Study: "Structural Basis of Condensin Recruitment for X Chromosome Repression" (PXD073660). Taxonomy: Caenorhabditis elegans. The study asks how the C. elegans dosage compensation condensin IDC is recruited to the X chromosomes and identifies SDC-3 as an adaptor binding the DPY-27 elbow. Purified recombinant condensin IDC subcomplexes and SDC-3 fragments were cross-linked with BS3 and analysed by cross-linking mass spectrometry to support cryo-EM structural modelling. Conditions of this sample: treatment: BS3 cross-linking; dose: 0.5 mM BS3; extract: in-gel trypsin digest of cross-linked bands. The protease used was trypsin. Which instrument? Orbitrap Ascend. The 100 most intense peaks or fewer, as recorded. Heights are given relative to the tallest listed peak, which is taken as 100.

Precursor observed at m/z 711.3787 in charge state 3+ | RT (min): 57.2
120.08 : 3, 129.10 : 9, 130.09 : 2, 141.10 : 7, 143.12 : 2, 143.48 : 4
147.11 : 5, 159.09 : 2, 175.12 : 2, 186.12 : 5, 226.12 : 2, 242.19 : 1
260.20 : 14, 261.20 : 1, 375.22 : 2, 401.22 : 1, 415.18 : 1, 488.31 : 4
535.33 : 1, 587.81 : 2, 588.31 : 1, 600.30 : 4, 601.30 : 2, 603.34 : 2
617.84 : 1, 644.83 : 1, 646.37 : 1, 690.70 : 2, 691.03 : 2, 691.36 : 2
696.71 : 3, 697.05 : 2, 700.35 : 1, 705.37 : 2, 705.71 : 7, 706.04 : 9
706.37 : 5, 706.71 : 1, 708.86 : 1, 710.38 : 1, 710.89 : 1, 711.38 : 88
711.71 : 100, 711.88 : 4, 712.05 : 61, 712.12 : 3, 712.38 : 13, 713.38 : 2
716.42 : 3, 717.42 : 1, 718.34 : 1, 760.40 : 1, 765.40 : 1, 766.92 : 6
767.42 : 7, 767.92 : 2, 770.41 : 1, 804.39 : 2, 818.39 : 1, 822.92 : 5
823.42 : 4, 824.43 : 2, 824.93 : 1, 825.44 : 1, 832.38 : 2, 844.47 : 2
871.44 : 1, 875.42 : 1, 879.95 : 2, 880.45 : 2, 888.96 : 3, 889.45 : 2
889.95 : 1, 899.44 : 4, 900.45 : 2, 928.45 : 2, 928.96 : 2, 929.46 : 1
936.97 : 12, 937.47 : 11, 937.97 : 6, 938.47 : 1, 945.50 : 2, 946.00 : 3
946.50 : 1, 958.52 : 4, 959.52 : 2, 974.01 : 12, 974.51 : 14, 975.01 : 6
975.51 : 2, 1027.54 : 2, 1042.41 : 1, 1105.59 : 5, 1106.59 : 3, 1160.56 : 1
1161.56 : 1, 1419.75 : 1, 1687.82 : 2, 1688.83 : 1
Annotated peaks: {"120.08": "imm. F", "129.10": "y1-18", "130.09": "y1-17", "147.11": "y1", "226.12": "b2-17", "242.19": "y2-18", "260.20": "y2", "261.20": "y2+i", "375.22": "y3", "415.18": "internal GIED", "488.31": "y4", "587.81": "b10^2", "588.31": "b10^2+i", "600.30": "b5", "601.30": "b5+i", "603.34": "y5", "644.83": "b11^2", "705.37": "p-18^3", "705.71": "p-17^3", "706.04": "p-17^3+i", "706.37": "p-17^3+2i", "706.71": "p-17^3+3i", "708.86": "b12^2", "711.38": "p^3", "711.71": "p^3+i", "712.05": "p^3+2i", "712.38": "p^3+3i", "716.42": "y6", "717.42": "y6+i", "765.40": "b13^2", "766.92": "y13^2", "767.42": "y13^2+i", "767.92": "y13^2+2i", "770.41": "b7", "822.92": "b14^2", "823.42": "b14^2+i", "844.47": "y7", "879.95": "y15-18^2", "880.45": "y15-18^2+i", "888.96": "y15^2", "889.45": "y15^2+i", "889.95": "y15^2+2i", "899.44": "b8", "900.45": "b8+i", "928.45": "b16-17^2", "928.96": "b16-17^2+i", "929.46": "b16-17^2+2i", "936.97": "b16^2", "937.47": "b16^2+i", "937.97": "b16^2+2i", "938.47": "b16^2+3i", "945.50": "y16^2", "946.00": "y16^2+i", "946.50": "y16^2+2i", "958.52": "y8", "959.52": "y8+i", "974.01": "y17^2", "974.51": "y17^2+i", "975.01": "y17^2+2i", "975.51": "y17^2+3i", "1027.54": "b9", "1105.59": "y9", "1106.59": "y9+i", "1419.75": "y12"}
Best match: K[+57.0215]GIEDLGEKFNQLDLDLK, probability 60% or [+57.0215]-KGIEDLGEKFNQLDLDLK, probability 15% or anything else, probability 25%